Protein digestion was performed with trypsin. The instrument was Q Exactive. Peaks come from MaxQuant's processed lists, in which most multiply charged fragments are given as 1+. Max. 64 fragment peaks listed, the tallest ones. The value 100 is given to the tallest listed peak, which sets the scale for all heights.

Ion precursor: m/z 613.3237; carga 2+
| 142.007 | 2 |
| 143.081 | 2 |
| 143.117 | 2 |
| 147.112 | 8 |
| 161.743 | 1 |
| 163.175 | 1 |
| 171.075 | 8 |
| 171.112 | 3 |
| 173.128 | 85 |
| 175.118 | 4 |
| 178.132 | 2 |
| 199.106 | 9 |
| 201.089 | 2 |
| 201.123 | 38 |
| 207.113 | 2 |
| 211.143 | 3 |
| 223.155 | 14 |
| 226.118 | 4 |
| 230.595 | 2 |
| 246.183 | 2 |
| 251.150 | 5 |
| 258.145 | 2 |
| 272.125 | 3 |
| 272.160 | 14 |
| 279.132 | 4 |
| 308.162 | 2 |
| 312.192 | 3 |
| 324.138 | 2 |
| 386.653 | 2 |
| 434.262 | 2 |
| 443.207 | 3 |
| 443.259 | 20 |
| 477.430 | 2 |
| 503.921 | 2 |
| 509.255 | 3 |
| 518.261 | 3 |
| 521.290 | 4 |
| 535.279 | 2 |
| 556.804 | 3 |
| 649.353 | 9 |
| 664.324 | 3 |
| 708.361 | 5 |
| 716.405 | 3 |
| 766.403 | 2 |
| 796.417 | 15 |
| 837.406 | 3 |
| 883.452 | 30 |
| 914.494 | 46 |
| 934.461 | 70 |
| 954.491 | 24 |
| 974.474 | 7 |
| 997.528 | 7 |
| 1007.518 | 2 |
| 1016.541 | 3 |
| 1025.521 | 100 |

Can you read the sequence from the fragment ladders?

Precursor m/z = 613.3237, charge = 2+, neutral mass = 1224.633 Da.

With water plus a proton (19.018) as the starting point, the y ladder from the C-terminus reads:
y1 147.112: +128.094 = K
y2 246.183: +99.071 = V
y4 434.262: +188.079 = possibly G + M, or S + T
y5 521.290: +87.028 = S
y6 649.353: +128.063 = Q
y7 796.417: +147.064 = F
y8 883.452: +87.035 = S
y9 954.491: +71.039 = A
y10 1025.521: +71.030 = A
Between the last y ion and the whole peptide (MH+): 200.12 = possibly L/I + S, or T + V

The b series goes from the N-terminus, and its starting value is a proton (1.007):
b2 201.123: +200.116 = possibly L/I + S, or T + V
b3 272.160: +71.037 = A

That gives [200.116]AASFQS[188.079]VK; these steps do not settle the rest.

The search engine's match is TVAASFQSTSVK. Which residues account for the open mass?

200.116: TV, 200.116 by calculation
188.079: TS, 188.080 by calculation
Total: 1224.635 Da calculated, 1224.633 Da from the precursor.

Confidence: 0.99
Peak labels: 1025.521 (y10), 173.128 (a2), 201.123 (b2), 883.452 (y8), 954.491 (y9), 796.417 (y7), 272.160 (b3), 649.353 (y6), 147.112 (y1), 521.290 (y5), 171.112 (internal VA), 1007.518 (y10-H2O), 434.262 (y4), 143.081 (internal AA), 246.183 (y2), 143.117 (internal VA-CO)